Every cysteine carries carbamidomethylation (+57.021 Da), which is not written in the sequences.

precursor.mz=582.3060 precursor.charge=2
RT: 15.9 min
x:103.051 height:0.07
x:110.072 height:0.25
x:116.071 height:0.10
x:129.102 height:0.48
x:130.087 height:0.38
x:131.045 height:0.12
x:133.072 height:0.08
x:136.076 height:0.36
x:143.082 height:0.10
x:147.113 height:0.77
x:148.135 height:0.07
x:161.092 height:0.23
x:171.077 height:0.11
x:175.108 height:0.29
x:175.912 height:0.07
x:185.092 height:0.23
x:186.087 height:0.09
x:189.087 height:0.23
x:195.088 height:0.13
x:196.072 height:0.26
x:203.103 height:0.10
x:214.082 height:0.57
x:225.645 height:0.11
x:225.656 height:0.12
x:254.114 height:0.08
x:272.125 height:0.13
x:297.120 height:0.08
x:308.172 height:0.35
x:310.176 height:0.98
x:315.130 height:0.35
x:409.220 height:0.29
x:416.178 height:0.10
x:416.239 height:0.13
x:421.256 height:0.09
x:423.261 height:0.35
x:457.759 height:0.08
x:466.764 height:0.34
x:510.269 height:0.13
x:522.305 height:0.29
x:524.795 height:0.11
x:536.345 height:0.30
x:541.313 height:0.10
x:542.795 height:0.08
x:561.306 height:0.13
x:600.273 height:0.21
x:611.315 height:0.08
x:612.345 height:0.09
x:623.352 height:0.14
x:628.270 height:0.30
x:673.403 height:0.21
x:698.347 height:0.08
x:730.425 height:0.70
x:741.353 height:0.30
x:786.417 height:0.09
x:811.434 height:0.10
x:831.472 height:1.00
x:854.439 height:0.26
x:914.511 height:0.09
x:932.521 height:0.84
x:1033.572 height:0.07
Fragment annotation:
831.472: y7
310.176: y2
932.521: y8
147.113: y1
730.425: y6
214.082: b2-H2O
129.102: y1-H2O
130.087: y1-NH3
136.076: immonium Y
423.261: y3
308.172: internal GHL
315.130: b3-H2O
466.764: y8^2
741.353: b7
628.270: b6
536.345: y4
175.108: internal TT-CO
409.220: internal TGHL
854.439: b8
110.072: immonium H
185.092: internal TT-H2O
673.403: y5
600.273: a6
416.239: y7^2
195.088: internal GH
131.045: b1
416.178: b4-H2O
203.103: internal TT
914.511: y8-H2O
421.256: internal GHLI
457.759: y8-H2O^2
103.051: a1
1033.572: y9
Candidate peptides: {"(+43.01)-STTTGHLIYK": "90%"}
PTMs: carbamylation on the N-terminus | Precursor mass error: -0.7 ppm | Bonds covered: 9 of 9 | Measured neutral mass: 1162.597 Da | Order taken from the database: none

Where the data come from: The material is from Mus musculus. Digestion of the proteins employed trypsin. Fragmentation by HCD.